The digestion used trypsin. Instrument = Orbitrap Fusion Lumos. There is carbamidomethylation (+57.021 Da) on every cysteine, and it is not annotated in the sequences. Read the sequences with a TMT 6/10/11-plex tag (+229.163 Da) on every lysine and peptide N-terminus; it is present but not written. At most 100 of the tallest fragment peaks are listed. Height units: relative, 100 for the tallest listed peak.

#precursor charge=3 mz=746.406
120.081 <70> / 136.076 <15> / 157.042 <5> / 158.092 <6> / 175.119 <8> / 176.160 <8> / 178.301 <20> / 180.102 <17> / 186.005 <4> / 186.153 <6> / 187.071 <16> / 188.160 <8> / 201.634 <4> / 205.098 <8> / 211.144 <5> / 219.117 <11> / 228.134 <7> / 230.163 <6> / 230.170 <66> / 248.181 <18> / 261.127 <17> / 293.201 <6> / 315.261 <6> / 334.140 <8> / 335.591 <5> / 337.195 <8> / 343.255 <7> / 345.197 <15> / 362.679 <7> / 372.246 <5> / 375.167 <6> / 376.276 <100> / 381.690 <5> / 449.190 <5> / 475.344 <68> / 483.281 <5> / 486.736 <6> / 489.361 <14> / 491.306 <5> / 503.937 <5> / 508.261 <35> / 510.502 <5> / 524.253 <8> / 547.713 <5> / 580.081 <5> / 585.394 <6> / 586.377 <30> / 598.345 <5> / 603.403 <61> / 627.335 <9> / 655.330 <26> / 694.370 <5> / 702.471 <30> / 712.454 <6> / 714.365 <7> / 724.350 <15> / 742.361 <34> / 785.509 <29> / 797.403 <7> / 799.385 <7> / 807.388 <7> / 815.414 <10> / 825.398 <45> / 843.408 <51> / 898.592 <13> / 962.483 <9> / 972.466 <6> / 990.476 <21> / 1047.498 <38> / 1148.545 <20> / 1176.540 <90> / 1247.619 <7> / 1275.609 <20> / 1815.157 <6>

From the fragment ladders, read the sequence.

The precursor, m/z 746.406 with charge state 3+, has neutral mass 2236.196 Da.

y ladder, starting at 19.018 for water plus a proton, read from the C-terminus:
y1 376.276: +357.258 = K(+229.16)
y2 475.344: +99.068 = V
y3 603.403: +128.059 = Q
y4 702.471: +99.068 = V
Gap from the last y ion to MH+: 1534.73 = an unread stretch

From a start of one proton (1.007), the b ions read from the N-terminal end:
b1 345.197: +344.190 = D with the terminal +229.16
b2 508.261: +163.064 = Y
b3 655.330: +147.069 = F
b4 742.361: +87.031 = S
b5 843.408: +101.047 = T
b6 990.476: +147.068 = F
b7 1047.498: +57.022 = G
b8 1176.540: +129.042 = E
b9 1275.609: +99.069 = V

From b 1275.609, y 702.471 and the neutral mass: 260.13 = a mass that would fit L/I + M(+15.99), or P + Y

Reading, N- to C-terminus: DYFSTFGEV{260.13}VQVK (unresolved stretches are given as masses).

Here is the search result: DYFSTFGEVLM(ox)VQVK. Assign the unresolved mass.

260.13 = LM(ox) (calculated 260.119)
Total: 2236.186 Da calculated, 2236.196 Da from the precursor.

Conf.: 99%
Fragment ions: 120.081 -> F immonium | 136.076 -> Y immonium | 187.071 -> internal GE | 205.098 -> internal FG | 228.134 -> internal VQ | 230.170 -> tag ion | 261.127 -> internal LM(ox) | 334.140 -> internal FGE | 345.197 -> b_1 | 375.167 -> internal M(ox)VQ | 376.276 -> y_1 | 475.344 -> y_2 | 508.261 -> b_2 | 585.394 -> y_3-18 | 586.377 -> y_3-17 | 603.403 -> y_3 | 627.335 -> a_3 | 655.330 -> b_3 | 702.471 -> y_4 | 714.365 -> a_4 | 724.350 -> b_4-18 | 742.361 -> b_4 | 785.509 -> y_5-64 | 815.414 -> a_5 | 825.398 -> b_5-18 | 843.408 -> b_5 | 898.592 -> y_6-64 | 962.483 -> a_6 | 972.466 -> b_6-18 | 990.476 -> b_6 | 1047.498 -> b_7 | 1148.545 -> a_8 | 1176.540 -> b_8 | 1247.619 -> a_9 | 1275.609 -> b_9